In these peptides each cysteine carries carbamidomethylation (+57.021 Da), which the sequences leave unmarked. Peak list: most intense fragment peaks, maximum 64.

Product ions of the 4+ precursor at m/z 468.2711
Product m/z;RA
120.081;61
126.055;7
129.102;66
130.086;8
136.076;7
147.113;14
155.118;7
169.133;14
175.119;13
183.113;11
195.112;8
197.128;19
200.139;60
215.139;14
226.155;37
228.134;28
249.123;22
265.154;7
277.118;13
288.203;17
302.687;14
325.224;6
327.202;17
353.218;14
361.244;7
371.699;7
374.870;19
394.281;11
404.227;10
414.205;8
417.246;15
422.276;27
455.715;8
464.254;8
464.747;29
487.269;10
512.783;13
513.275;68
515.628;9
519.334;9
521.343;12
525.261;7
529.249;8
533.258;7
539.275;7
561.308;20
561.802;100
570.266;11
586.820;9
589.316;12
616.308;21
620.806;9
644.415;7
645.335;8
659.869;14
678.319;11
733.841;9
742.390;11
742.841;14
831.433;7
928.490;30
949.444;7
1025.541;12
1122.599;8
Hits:
* NLVPKPVPPPSKPN(deam)AWK (prob. 0.99)
Modified residues: deamidation on N14 | Calculated mass: 1869.0513 Da | Matched intensity: 55% | Bond coverage: 9 of 16 | Source protein: Vasculin-like protein 1 (GPBP1L1, Q9HC44) | Protein positions: 237-253 | Order taken from the database: N1-L2, P4-V7, S11-K12, P13-N14, A15-W16
Annotated peaks: {"y1-H2O": 129.10, "y1-NH3": 130.09, "y1": 147.11, "int(VP-CO)": 169.13, "int(PP)": 195.11, "int(VP)": 197.13, "a2": 200.14, "int(PK)": 226.16, "b2": 228.13, "int(VPK)": 325.22, "b3": 327.20, "y10+++": 374.87, "y3": 404.23, "int(VPKP)": 422.28, "y8++": 464.75, "y9++": 513.28, "y10++": 561.80, "y5": 616.31, "y7": 831.43, "y8": 928.49, "y9": 1025.54, "y10": 1122.60}

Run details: Source organism: Homo sapiens. The protease used was trypsin. Dissociation method: HCD.